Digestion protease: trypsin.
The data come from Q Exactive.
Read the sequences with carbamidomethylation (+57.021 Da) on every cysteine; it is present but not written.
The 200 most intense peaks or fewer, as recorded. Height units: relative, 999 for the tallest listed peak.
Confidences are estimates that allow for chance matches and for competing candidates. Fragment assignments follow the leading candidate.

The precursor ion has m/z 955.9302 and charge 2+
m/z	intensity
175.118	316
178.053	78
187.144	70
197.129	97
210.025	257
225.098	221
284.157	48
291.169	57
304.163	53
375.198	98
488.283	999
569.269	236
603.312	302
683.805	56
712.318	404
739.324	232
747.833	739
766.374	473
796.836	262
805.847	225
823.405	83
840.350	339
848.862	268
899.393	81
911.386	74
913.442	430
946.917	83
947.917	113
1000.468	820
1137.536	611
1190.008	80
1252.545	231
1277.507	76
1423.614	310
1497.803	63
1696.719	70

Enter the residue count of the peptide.
17 residues long.

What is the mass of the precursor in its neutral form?
Evaluating 2 × (m/z − 1.00728) gives 1909.846 Da.

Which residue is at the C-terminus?
Arginine (R).

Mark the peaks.
175.118  y1+
304.163  y2+
375.198  y3+
488.283  y4+
603.312  y5+
766.374  y6+
913.442  y7+
1000.468  y8+
1137.536  y9+
569.269  y9++
1252.545  y10+
683.805  y11++
1423.614  y12+
712.318  y12++
747.833  y13++
1696.719  y15+
848.862  y15++
899.393  y16++
911.386  b9+
739.324  y13-NH3++
796.836  y14-NH3++
840.350  y15-NH3++
197.129  b2-H2O+
284.157  b3-H2O+
187.144  a2+
946.917  parent-H2O++
225.098  HS internal

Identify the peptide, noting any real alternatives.
LTSN(+0.98)AGNDHSFYDLAER
Reliability: firm

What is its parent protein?
Fibrinogen alpha chain (LOC106578169, A0A1S3N9Y0), residues 114 to 130.

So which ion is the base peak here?
At m/z 488.283 the ion is y4+, which denotes the last 4 residues (LAER), charge 1+.